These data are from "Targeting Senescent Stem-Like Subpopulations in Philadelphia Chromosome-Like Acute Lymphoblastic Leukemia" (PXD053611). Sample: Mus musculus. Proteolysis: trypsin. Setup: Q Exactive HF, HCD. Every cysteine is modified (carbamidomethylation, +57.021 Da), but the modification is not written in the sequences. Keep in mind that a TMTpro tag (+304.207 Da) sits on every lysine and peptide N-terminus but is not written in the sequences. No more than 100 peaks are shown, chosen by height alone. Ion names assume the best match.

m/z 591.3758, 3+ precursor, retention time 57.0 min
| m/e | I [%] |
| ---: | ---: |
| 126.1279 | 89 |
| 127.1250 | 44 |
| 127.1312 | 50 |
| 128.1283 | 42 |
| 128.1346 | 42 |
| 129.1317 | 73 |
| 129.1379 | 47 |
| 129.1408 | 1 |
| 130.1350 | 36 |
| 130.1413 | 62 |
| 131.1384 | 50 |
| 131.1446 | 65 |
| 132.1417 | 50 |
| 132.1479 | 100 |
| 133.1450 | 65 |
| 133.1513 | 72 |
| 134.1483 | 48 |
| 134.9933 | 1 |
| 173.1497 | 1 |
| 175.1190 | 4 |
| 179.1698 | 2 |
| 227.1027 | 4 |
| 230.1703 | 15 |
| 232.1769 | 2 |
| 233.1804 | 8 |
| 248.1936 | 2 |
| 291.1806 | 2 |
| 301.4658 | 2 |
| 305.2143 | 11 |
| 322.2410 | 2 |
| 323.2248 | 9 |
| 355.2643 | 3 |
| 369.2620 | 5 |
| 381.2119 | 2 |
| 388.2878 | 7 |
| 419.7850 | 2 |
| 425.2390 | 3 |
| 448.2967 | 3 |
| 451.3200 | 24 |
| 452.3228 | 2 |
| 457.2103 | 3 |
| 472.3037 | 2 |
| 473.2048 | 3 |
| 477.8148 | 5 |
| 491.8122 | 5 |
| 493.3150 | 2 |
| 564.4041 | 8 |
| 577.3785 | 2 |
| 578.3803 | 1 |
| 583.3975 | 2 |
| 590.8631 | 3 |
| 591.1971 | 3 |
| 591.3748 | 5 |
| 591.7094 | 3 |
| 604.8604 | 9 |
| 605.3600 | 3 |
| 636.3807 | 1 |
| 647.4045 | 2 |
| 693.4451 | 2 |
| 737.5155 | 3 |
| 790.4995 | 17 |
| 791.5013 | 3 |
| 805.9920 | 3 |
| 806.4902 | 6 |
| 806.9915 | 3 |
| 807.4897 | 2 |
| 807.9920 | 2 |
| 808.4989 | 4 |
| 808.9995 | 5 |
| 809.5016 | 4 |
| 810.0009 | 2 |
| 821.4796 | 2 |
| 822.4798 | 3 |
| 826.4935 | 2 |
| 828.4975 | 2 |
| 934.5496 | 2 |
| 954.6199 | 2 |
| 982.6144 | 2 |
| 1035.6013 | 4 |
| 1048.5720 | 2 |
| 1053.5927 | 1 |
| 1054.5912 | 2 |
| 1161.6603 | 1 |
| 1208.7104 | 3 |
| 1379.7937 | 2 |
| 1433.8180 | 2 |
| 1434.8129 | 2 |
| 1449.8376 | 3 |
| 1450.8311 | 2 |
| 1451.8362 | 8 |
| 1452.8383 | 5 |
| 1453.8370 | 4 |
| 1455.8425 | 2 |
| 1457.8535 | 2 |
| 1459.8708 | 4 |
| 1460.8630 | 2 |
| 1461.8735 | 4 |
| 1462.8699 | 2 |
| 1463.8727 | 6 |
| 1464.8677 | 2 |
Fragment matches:
| m/z | ion |
|---|---|
| 451.32 | y1 |
| 564.40 | y2 |
| 693.45 | y3 |
| 790.50 | y4 |
| 934.55 | y6 |
| 1035.60 | y7 |
| 737.52 | b1 |
| 369.26 | b1^2 |
| 419.79 | b2^2 |
| 448.30 | b3^2 |
| 982.61 | b4 |
| 491.81 | b4^2 |
| 1208.71 | b6 |
| 604.86 | b6^2 |
| 954.62 | a4 |
| 591.37 | parent^3 |
| 305.21 | tag ion |
| 126.13 | reporter ion |
| 127.13 | reporter ion |
| 127.13 | reporter ion |
| 128.13 | reporter ion |
| 128.13 | reporter ion |
| 129.13 | reporter ion |
| 129.14 | reporter ion |
| 129.14 | reporter ion |
| 130.14 | reporter ion |
| 130.14 | reporter ion |
| 131.14 | reporter ion |
| 131.14 | reporter ion |
| 132.14 | reporter ion |
| 132.15 | reporter ion |
| 133.15 | reporter ion |
| 133.15 | reporter ion |
| 134.15 | reporter ion |
| 452.32 | y1 iso1 |
| 591.71 | parent^3 iso1 |
| 605.36 | b6^2 iso1 |
| 791.50 | y4 iso1 |
Possible peptides:
- KTGSPEIK, probability 0.99
Mods: only the fixed ones | Formula: C61[13C]21H141N13[15N]6O22 | Monoisotopic mass: 1771.1025 Da | Mass error: +1.7 ppm | Protein: Histone-lysine N-methyltransferase NSD3 (Nsd3, Q6P2L6) | Order taken from the database: none